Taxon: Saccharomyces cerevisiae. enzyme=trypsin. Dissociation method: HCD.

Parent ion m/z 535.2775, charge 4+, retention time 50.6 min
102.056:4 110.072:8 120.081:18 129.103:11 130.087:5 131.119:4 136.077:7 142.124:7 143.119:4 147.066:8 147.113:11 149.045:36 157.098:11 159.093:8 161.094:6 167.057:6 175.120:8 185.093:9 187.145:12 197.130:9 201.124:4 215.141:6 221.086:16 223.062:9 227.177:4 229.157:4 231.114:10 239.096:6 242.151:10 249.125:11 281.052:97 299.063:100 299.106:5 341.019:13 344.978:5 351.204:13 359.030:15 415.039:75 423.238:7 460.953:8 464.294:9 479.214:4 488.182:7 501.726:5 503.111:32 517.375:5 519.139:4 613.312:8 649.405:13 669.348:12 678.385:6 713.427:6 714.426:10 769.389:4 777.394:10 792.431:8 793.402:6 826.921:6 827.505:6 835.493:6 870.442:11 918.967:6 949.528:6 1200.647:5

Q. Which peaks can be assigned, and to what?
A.
y1 +R: 175.12
y3 +FT: 423.24
y5 +LI: 649.41
y6 +W: 835.49
y7 +N: 949.53
y10 +GGH: 1200.65
y11++ +H: 669.35
y13++ +TD: 777.39
y14++ +V: 826.92
y15++ +S: 870.44
y16++ +P: 918.97
b2 +IT: 215.14
b2-H2O: 197.13
a2: 187.15
imm. H: 110.07
imm. F: 120.08
imm. W: 159.09

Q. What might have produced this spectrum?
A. {"ITSPSVTDHGGHNWLIFTR": 0.99}

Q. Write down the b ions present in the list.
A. b2.

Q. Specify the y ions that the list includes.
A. y1, y3, y5, y6, y7, y10, y11, y13, y14, y15 and y16.

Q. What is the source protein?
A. Cytochrome b termination protein 1 (CBT1, P36038), residues 250 to 268.